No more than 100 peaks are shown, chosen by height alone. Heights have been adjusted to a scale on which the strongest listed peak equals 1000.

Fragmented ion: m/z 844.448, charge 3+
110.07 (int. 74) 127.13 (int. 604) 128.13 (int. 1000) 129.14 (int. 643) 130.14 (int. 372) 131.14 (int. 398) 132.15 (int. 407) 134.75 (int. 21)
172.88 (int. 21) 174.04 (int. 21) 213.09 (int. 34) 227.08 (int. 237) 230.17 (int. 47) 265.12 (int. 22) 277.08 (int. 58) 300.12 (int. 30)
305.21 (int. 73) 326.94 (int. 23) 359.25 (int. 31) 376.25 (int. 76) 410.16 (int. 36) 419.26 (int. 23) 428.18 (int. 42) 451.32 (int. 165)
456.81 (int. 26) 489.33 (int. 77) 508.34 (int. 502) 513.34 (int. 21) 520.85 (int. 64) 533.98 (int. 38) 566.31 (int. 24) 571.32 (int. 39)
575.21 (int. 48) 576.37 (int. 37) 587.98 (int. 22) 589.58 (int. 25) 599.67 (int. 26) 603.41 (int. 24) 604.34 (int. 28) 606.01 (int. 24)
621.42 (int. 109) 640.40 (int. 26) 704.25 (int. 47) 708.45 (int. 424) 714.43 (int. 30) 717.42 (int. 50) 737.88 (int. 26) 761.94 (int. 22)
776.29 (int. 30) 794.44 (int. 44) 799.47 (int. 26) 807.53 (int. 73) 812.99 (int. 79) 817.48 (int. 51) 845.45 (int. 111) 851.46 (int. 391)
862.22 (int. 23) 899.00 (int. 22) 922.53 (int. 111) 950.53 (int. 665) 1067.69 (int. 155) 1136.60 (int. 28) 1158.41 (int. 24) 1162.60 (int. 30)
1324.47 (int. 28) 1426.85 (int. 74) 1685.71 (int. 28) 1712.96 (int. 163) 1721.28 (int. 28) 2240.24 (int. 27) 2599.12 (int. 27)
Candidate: (+304.21)-ALSSMGVPDSQM(+15.99)EAVSLGK(+304.21), high, 99%
Modified residues: a TMTpro tag on the N-terminus, oxidation on M12 and a TMTpro tag on K19
Cleavages seen: 12 of 18
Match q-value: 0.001
Neutral mass: 2530.322 Da
Residues whose order the peaks leave open: S4-M5, P8-D9, S10-A14
Interpreted peaks: 127.13 reporter, 128.13 reporter, 129.14 reporter, 130.14 reporter, 131.14 reporter, 132.15 reporter, 213.09 int(PD), 277.08 int(M(+15.99)E), 300.12 int(PDS), 305.21 cleaved tag, 376.25 b1, 428.18 int(PDSQ), 451.32 y1, 489.33 b2, 508.34 y2, 575.21 int(PDSQM(+15.99)), 576.37 b3, 603.41 y3-18, 621.42 y3, 704.25 int(PDSQM(+15.99)E), 708.45 y4, 794.44 b5, 807.53 y5, 851.46 b6, 922.53 a7, 950.53 b7, 1162.60 b9

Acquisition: Cleavage enzyme: trypsin. Acquisition instrument: Orbitrap Exploris 480. Processing: isotope clusters collapsed and converted to charge 1; other peaks left as measured.